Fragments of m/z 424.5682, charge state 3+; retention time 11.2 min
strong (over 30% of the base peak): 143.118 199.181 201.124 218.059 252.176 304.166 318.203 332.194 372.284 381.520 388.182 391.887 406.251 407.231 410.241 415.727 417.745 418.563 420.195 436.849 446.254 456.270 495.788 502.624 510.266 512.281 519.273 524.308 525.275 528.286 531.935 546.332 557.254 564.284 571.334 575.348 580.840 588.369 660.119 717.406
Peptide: unassigned
Precursor neutral mass: 1270.683 Da

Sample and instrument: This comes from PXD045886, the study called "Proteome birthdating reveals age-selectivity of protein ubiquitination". The sample was taken from Homo sapiens. The study develops proteome birthdating, which barcodes proteins by their time of synthesis with NeuCode isotopic lysine labels, to measure turnover and the age distribution of ubiquitinated proteins in human cells. These two runs are vehicle (DMSO) treated replicates. The sample: treatment: vehicle (DMSO). Cleaved with trypsin. The spectra come from Orbitrap Fusion Lumos, and fragmentation was by HCD.